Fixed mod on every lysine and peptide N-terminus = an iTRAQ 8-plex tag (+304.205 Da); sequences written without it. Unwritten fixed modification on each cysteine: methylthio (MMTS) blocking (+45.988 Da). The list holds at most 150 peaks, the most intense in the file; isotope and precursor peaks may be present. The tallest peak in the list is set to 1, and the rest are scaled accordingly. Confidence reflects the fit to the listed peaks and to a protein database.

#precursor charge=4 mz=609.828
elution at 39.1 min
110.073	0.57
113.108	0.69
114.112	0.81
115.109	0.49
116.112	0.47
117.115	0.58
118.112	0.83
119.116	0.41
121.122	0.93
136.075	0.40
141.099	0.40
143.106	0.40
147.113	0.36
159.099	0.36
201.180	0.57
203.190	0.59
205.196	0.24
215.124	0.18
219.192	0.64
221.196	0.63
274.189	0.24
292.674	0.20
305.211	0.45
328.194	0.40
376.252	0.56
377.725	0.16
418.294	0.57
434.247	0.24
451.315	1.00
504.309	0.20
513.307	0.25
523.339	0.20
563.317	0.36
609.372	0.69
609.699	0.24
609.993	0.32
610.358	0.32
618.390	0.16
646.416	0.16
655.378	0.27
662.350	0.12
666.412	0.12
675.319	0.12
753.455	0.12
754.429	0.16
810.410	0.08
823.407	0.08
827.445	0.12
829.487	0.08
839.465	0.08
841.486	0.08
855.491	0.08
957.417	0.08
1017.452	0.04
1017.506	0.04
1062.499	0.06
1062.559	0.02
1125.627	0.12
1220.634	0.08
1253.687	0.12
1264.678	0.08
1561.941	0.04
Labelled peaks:
- 451.32: y1
- 121.12: reporter
- 118.11: reporter
- 114.11: reporter
- 113.11: reporter
- 117.12: reporter
- 110.07: imm H
- 376.25: b1
- 115.11: reporter
- 116.11: reporter
- 305.21: tag ion
- 119.12: reporter
- 328.19: b4++
- 563.32: b8++
- 655.38: b4
- 513.31: b2
- 292.67: b3++
- 377.73: b5++
- 1125.63: b8
- 1253.69: b9
- 855.49: y5
Proposed peptides: {"AHAAVWNAQEAQADFAK": "99%"}
Elemental formula: C95[13C]14H166N30[15N]2O31
Calculated monoisotopic mass: 2435.2807 Da
Bond coverage: 9 of 16
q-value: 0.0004
Protein's organism: Homo sapiens
Residues whose order the peaks leave open: W6-A8, E10-Q12, A13-A16

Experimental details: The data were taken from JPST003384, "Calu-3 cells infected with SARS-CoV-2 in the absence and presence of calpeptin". Derived from Homo sapiens. Recorded for this sample: strain: Calu-3; material: cells. Cleavage enzyme: trypsin. Tandem mass spectra were obtained on TripleTOF 5600.